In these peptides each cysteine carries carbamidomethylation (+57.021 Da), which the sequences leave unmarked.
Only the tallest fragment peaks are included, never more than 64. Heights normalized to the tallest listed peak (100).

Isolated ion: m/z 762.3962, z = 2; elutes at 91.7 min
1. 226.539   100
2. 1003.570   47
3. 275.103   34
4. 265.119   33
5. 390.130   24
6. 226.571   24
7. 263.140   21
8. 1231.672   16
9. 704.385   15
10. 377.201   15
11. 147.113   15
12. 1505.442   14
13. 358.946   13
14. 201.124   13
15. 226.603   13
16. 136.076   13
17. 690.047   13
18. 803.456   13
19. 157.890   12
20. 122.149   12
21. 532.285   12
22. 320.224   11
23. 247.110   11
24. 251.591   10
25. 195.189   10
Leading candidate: EYDISLVDLVTEK (0.99)
Mods: none
Formula: C68H110N14O25
Theoretical neutral mass: 1522.7767 Da
Explained intensity: 46%
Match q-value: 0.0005
Protein match: HECT-type E3 ubiquitin transferase (FOMPIDRAFT_1045646, S8EIH5)
Position in protein: 169-181
Observed mass: 1522.778 Da
Stretches of unproven order: E1-Y2, D3-I4, S5-L6, D8-V10, T11-E12
Ion assignments: Imm-Y at 136.08; y1 at 147.11; int IS at 201.12; a2 at 265.12; b2-H2O at 275.10; y3 at 377.20; b3-H2O at 390.13; y6 at 704.39; y7 at 803.46; y9 at 1003.57; y11 at 1231.67

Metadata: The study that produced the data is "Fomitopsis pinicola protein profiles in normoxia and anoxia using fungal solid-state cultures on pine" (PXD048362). Sample origin: Fomitopsis pinicola. The protein sample was treated with trypsin for digestion. The measurements were made on Orbitrap Exploris 480.